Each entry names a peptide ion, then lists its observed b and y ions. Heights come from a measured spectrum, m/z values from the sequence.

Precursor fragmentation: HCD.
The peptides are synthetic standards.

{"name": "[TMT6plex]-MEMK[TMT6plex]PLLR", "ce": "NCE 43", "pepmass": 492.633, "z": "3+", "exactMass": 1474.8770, "ions": {"175.119": [99, "y1"], "288.203": [7, "y2"], "361.211": [17, "b1"], "401.287": [3, "y3"], "428.303": [3, "y5^2+"], "489.779": [100, "b4^2+"], "490.253": [54, "b2"], "493.823": [11, "y6^2+"], "498.340": [29, "y4"], "538.306": [11, "b5^2+"], "558.344": [9, "y7^2+"], "594.848": [22, "b6^2+"], "621.294": [14, "b3"], "986.638": [2, "y6"], "1115.681": [3, "y7"]}}

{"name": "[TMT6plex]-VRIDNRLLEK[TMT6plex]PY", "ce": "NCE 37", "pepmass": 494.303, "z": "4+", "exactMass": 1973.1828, "ions": {"182.081": [3, "y1"], "243.174": [24, "b2^2+"], "279.134": [100, "y2"], "328.536": [16, "b6^3+"], "329.239": [5, "b1"], "357.229": [82, "b4^2+"], "366.231": [6, "b7^3+"], "403.926": [5, "b8^3+"], "414.250": [3, "b5^2+"], "446.940": [23, "b9^3+"], "566.026": [10, "b10^3+"], "574.355": [5, "y7^2+"], "605.385": [4, "b8^2+"], "631.377": [67, "y8^2+"], "636.392": [17, "y3"], "669.906": [39, "b9^2+"], "688.890": [10, "y9^2+"], "713.451": [24, "b4"], "745.432": [14, "y10^2+"], "765.434": [12, "y4"], "827.494": [6, "b5"], "878.518": [6, "y5"], "991.603": [7, "y6"], "1338.806": [5, "b9"]}}

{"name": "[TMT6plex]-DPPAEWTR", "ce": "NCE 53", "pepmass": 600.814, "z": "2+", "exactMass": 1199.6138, "ions": {"175.119": [49, "y1"], "276.167": [7, "y2"], "345.197": [100, "b1"], "442.250": [26, "b2"], "462.246": [17, "y3"], "539.303": [4, "b3"], "610.340": [13, "b4"], "662.326": [5, "y5"], "739.382": [6, "b5"], "759.378": [10, "y6"], "856.431": [21, "y7"]}}

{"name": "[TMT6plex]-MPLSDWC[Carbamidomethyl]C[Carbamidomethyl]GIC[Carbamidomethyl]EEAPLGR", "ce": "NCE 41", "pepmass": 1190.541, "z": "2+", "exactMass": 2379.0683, "ions": {"175.119": [26, "y1"], "232.140": [10, "y2"], "361.211": [100, "b1"], "442.277": [51, "y4"], "458.263": [18, "b2"], "513.314": [77, "y5"], "571.348": [14, "b3"], "642.357": [31, "y6"], "658.380": [11, "b4"], "771.400": [13, "y7"], "773.406": [60, "b5"], "931.430": [26, "y8"], "959.486": [12, "b6"], "1044.514": [9, "y9"], "1101.536": [23, "y10"], "1119.516": [10, "b7"], "1261.566": [21, "y11"], "1279.547": [4, "b8"], "1336.569": [18, "b9"], "1421.597": [25, "y12"], "1449.653": [4, "b10"], "1607.676": [51, "y13"], "1722.703": [5, "y14"], "1809.735": [7, "y15"]}}

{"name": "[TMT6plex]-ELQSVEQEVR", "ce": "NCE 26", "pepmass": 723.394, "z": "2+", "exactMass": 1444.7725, "ions": {"175.119": [41, "y1"], "274.187": [100, "y2"], "359.213": [44, "b1"], "403.230": [4, "y3"], "472.297": [24, "b2"], "531.289": [42, "y4"], "600.355": [27, "b3"], "660.331": [8, "y5"], "687.387": [16, "b4"], "759.400": [7, "y6"], "786.456": [28, "b5"], "846.432": [21, "y7"], "915.498": [49, "b6"], "974.490": [22, "y8"], "1043.557": [16, "b7"], "1087.574": [40, "y9"], "1172.600": [79, "b8"], "1271.668": [23, "b9"]}}

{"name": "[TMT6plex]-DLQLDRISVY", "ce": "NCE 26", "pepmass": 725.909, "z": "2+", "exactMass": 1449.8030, "ions": {"345.197": [33, "b1"], "458.281": [13, "b2"], "485.780": [20, "b6^2+"], "542.322": [13, "b7^2+"], "585.838": [27, "b8^2+"], "586.340": [27, "b3"], "635.372": [100, "b9^2+"], "637.367": [73, "y5"], "699.424": [13, "b4"], "814.451": [73, "b5"], "865.478": [7, "y7"], "993.536": [13, "y8"], "1106.620": [33, "y9"]}}

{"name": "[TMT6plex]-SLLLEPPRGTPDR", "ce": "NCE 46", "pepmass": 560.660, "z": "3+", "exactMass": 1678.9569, "ions": {"175.119": [100, "y1"], "290.146": [1, "y2"], "317.202": [39, "b1"], "387.199": [10, "y3"], "399.714": [6, "y7^2+"], "430.286": [79, "b2"], "448.241": [29, "y8^2+"], "488.246": [3, "y4"], "543.370": [89, "b3"], "545.268": [19, "y5"], "625.846": [2, "y11^2+"], "656.454": [28, "b4"], "785.497": [14, "b5"], "895.474": [1, "y8"]}}

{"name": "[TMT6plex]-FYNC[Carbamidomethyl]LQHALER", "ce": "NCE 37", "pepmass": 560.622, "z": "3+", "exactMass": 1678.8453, "ions": {"175.119": [61, "y1"], "304.162": [10, "y2"], "313.174": [34, "y5^2+"], "377.239": [31, "b1"], "417.246": [24, "y3"], "488.283": [78, "y4"], "540.302": [45, "b2"], "596.792": [7, "b7^2+"], "625.342": [100, "y5"], "632.311": [3, "b8^2+"], "654.345": [84, "b3"], "753.400": [55, "y6"], "814.376": [64, "b4"], "866.484": [12, "y7"], "927.460": [24, "b5"], "1026.515": [4, "y8"], "1055.518": [21, "b6"], "1140.558": [3, "y9"]}}

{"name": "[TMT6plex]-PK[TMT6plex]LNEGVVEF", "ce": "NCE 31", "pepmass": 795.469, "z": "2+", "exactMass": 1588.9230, "ions": {"166.086": [2, "y1"], "295.129": [2, "y2"], "394.197": [1, "y3"], "520.829": [15, "b5^2+"], "549.340": [45, "b6^2+"], "598.874": [100, "b7^2+"], "648.408": [80, "b8^2+"], "684.481": [2, "b2"], "712.929": [79, "b9^2+"], "797.565": [3, "b3"], "911.608": [3, "b4"], "1040.651": [4, "b5"], "1097.672": [8, "b6"], "1196.740": [13, "b7"], "1295.809": [5, "b8"]}}

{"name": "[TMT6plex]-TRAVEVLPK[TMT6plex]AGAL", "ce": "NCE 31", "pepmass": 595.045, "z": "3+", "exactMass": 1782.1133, "ions": {"132.102": [6, "y1"], "203.139": [6, "y2"], "244.163": [5, "b2^2+"], "260.160": [1, "y3"], "279.682": [3, "b3^2+"], "329.216": [4, "b4^2+"], "331.198": [2, "y4"], "393.258": [33, "y6^2+"], "393.737": [44, "b5^2+"], "443.271": [41, "b6^2+"], "449.800": [7, "y7^2+"], "499.813": [100, "b7^2+"], "548.340": [3, "b8^2+"], "648.908": [1, "y11^2+"], "688.456": [4, "y5"], "726.959": [6, "y12^2+"], "762.487": [3, "b10^2+"], "785.508": [42, "y6"], "790.998": [4, "b11^2+"], "826.517": [3, "b12^2+"], "885.536": [6, "b6"], "898.592": [5, "y7"], "997.661": [4, "y8"], "998.620": [9, "b7"]}}

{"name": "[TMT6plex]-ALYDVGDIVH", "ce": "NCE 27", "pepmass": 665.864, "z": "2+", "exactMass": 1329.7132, "ions": {"156.077": [100, "y1"], "255.145": [29, "y2"], "301.207": [3, "b1"], "368.229": [8, "y3"], "414.291": [3, "b2"], "483.256": [1, "y4"], "540.278": [2, "y5"], "577.355": [3, "b3"], "639.346": [12, "y6"], "692.382": [24, "b4"], "791.450": [4, "b5"], "848.472": [1, "b6"], "963.498": [30, "b7"], "1076.583": [24, "b8"], "1175.651": [43, "b9"]}}